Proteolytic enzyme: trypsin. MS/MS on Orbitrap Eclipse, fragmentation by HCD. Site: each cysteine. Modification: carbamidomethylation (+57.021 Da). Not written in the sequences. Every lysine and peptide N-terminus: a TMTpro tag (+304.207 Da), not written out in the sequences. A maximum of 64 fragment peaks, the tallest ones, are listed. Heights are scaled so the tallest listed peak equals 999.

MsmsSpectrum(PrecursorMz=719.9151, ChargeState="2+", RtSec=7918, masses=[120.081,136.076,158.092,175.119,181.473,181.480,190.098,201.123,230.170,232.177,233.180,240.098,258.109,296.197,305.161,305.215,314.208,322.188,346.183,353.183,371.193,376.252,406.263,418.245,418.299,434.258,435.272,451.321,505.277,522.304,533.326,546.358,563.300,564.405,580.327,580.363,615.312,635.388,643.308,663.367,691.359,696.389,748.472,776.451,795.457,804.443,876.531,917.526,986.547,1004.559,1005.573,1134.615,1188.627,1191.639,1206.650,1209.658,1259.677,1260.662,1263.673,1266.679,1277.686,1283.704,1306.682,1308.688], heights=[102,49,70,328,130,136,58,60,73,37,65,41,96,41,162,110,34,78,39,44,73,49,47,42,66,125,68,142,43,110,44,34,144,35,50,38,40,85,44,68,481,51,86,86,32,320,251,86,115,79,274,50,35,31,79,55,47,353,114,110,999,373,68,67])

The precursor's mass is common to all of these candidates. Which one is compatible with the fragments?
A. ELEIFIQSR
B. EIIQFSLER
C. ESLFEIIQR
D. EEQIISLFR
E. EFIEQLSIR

EEQIISLFR, choice D. Matched b and y ions by option: 3 for A, 3 for B, 3 for C, 14 for D and 3 for E.

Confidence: 99%
Interpreted peaks: 175.119 y1, 322.188 y2, 435.272 y3, 522.304 y4, 635.388 y5, 748.472 y6, 876.531 y7, 1005.573 y8, 434.258 b1, 563.300 b2, 691.359 b3, 804.443 b4, 917.526 b5, 1004.559 b6, 158.092 y1-NH3, 305.161 y2-NH3, 418.245 y3-NH3, 505.277 y4-NH3, 986.547 b6-H2O, 406.263 a1, 663.367 a3, 776.451 a4, 201.123 int(IS), 240.098 int(EQ-H2O), 258.109 int(EQ), 296.197 int(IIS-H2O), 314.208 int(IIS), 353.183 int(EQI-H2O), 371.193 int(EQI), 120.081 immonium F, 305.215 intact tag